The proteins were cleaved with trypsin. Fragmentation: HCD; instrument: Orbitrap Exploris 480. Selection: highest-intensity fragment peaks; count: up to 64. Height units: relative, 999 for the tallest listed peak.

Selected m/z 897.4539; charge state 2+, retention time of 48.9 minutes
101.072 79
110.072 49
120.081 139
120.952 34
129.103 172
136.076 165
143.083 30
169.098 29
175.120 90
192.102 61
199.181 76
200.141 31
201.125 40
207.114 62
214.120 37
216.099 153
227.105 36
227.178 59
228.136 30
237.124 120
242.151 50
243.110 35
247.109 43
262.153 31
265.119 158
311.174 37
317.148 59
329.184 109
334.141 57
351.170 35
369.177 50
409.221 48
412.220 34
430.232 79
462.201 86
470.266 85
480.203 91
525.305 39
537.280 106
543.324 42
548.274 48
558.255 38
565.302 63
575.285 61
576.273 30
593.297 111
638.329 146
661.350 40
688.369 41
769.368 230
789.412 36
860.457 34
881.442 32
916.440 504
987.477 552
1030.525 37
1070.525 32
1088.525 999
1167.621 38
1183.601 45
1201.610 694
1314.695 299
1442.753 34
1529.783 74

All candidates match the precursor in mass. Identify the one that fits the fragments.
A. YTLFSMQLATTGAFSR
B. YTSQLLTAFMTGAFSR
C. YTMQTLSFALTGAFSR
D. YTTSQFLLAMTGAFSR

B, namely YTSQLLTAFMTGAFSR. For the b and y ions, the match counts are 7 for A, 15 for B, 7 for C and 8 for D.

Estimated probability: 0.99
Annotation: 175.120 = y1 +R, 262.153 = y2 +S, 409.221 = y3 +F, 537.280 = y5 +GA, 638.329 = y6 +T, 769.368 = y7 +M, 916.440 = y8 +F, 987.477 = y9 +A, 1088.525 = y10 +T, 1201.610 = y11 +L, 1314.695 = y12 +L, 1442.753 = y13 +Q, 1529.783 = y14 +S, 265.119 = b2 +YT, 593.297 = b5 +SQL, 1183.601 = y11-H2O, 247.109 = b2-H2O, 334.141 = b3-H2O, 462.201 = b4-H2O, 575.285 = b5-H2O, 576.273 = b5-NH3, 688.369 = b6-H2O, 789.412 = b7-H2O, 860.457 = b8-H2O, 237.124 = a2, 565.302 = a5, 199.181 = int LL-CO, 216.099 = int SQ, 227.178 = int LL, 242.151 = int QL, 311.174 = int SQL-H2O, 317.148 = int TSQ, 329.184 = int SQL, 430.232 = int TSQL, 101.072 = imm. Q, 120.081 = imm. F, 136.076 = imm. Y